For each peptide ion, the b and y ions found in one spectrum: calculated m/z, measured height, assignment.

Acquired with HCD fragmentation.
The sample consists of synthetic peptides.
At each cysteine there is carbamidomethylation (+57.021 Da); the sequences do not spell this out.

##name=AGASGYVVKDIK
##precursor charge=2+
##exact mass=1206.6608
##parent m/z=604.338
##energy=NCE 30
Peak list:
(129.07,16.0) b2
(147.11,32.0) y1
(200.10,18.0) b3
(260.20,100.0) y2
(287.14,10.0) b4
(344.16,7.0) b5
(375.22,12.0) y3
(432.76,2.0) y7^2
(461.27,8.0) y8^2
(474.74,3.0) b10^2
(503.32,15.0) y4
(504.79,33.0) y9^2
(507.22,9.0) b6
(540.31,24.0) y10^2
(568.82,29.0) y11^2
(602.39,23.0) y5
(606.29,10.0) b7
(701.46,26.0) y6
(705.36,5.0) b8
(833.45,2.0) b9
(864.52,16.0) y7
(921.54,30.0) y8
(948.48,47.0) b10
(1008.57,20.0) y9
(1061.56,10.0) b11
(1079.61,5.0) y10
(1136.63,2.0) y11
//

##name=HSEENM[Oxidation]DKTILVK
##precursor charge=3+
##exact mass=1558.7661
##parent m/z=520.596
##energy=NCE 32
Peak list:
(147.11,100.0) y1
(225.10,29.0) b2
(246.18,38.0) y2
(351.25,6.0) y6^2
(354.14,6.0) b3
(359.27,15.0) y3
(372.63,3.0) b6^2
(408.76,3.0) y7^2
(472.35,8.0) y4
(482.28,4.0) y8^2
(483.18,19.0) b4
(494.20,3.0) b8^2
(539.30,10.0) y9^2
(544.72,28.0) b9^2
(573.40,28.0) y5
(597.23,24.0) b5
(601.26,38.0) b10^2
(603.82,6.0) y10^2
(657.80,18.0) b11^2
(668.34,8.0) y11^2
(701.49,7.0) y6
(707.34,5.0) b12^2
(711.86,29.0) y12^2
(744.26,7.0) b6
(816.52,10.0) y7
(859.29,15.0) b7
(963.55,2.0) y8
(987.38,7.0) b8
(1088.43,2.0) b9
(1201.52,1.0) b10
//

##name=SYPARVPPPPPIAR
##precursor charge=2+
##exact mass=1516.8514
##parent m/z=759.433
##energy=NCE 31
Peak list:
(175.12,42.0) y1
(251.10,6.0) b2
(386.21,6.0) b7^2
(422.76,13.0) y8^2
(434.74,12.0) b8^2
(483.26,23.0) b9^2
(531.79,13.0) b10^2
(575.29,38.0) b5
(580.32,6.0) b11^2
(634.39,17.0) y12^2
(650.40,6.0) y6
(674.36,26.0) b6
(747.45,11.0) y7
(844.50,100.0) y8
(943.57,24.0) y9
(1343.75,13.0) b13
//

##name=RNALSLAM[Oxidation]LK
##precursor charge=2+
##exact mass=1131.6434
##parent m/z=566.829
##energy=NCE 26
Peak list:
(260.20,50.0) y2
(726.43,50.0) b7
(873.46,100.0) b8
(986.55,50.0) b9
//

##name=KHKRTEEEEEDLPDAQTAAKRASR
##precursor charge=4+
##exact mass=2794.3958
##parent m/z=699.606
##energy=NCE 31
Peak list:
(424.57,13.9) y12^3
(455.25,5.6) b7^2
(519.77,5.6) b8^2
(530.30,27.8) y10^2
(584.29,11.1) b9^2
(587.82,8.3) y11^2
(636.34,100.0) y12^2
(648.81,11.1) b10^2
(692.89,22.2) y13^2
(706.33,27.8) b11^2
(750.40,22.2) y14^2
(762.87,30.6) b12^2
(814.92,11.1) y15^2
(844.09,19.4) y22^3
(879.44,5.6) y16^2
(889.77,33.3) y23^3
(943.96,5.6) y17^2
(1008.49,2.8) y18^2
//

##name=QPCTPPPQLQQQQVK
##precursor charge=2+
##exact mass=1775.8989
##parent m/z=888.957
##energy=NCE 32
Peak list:
(147.11,9.0) y1
(226.12,5.0) b2
(246.18,9.0) y2
(374.24,5.0) y3
(386.15,4.0) b3
(436.25,2.0) y7^2
(502.30,8.0) y4
(548.81,13.0) y9^2
(597.34,39.0) y10^2
(630.36,9.0) y5
(645.86,99.0) y11^2
(696.39,4.0) y12^2
(758.42,9.0) y6
(824.93,2.0) y14^2
(999.56,3.0) y8
(1096.61,32.0) y9
(1193.66,49.0) y10
(1290.72,100.0) y11
(1391.76,6.0) y12
(1551.79,9.0) y13
//